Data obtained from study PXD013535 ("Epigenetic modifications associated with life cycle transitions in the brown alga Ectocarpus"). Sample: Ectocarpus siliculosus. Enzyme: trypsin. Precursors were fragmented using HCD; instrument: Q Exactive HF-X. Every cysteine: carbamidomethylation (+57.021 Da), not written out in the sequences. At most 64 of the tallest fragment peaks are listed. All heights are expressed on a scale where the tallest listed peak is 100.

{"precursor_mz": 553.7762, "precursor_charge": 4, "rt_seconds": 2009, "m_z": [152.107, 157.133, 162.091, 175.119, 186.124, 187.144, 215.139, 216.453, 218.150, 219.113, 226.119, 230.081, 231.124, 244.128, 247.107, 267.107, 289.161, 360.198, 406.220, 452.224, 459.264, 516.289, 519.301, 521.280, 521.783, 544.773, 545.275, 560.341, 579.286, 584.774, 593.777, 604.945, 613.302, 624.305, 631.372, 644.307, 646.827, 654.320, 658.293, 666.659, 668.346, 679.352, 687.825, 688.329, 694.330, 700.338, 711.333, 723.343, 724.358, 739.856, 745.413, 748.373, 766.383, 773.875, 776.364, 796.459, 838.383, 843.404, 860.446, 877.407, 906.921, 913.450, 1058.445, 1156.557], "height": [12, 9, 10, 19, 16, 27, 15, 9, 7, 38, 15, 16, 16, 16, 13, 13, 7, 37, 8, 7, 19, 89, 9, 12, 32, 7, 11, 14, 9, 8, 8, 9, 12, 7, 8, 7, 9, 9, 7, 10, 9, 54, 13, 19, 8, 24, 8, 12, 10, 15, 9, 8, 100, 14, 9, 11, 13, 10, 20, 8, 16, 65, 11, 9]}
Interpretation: LTGKHETASMDKFSYGVANR
Conf.: 99%
Modifications: none; Chemical formula: C95H150N28O31S; Calculated mass: 2211.0743 Da; Precursor mass error: +0.7 ppm; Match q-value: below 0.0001; Species: Ectocarpus siliculosus; Precursor neutral mass: 2211.076 Da
What each peak is:
mz,ion
175.119,y1
289.161,y2
360.198,y3
459.264,y4
516.289,y5
679.352,y6
766.383,y7
913.450,y8
521.280,y9^2+
1156.557,y10
644.307,y11^2+
687.825,y12^2+
723.343,y13^2+
773.875,y14^2+
838.383,y15^2+
906.921,y16^2+
604.945,y16^3+
666.659,y18^3+
700.338,y19^3+
215.139,b2
877.407,b16^2+
748.373,y7-H2O
519.301,b5-H2O
187.144,a2
186.124,internal GK
244.128,internal DK
267.107,internal HE
452.224,internal GKHE
688.329,y12^2+ iso1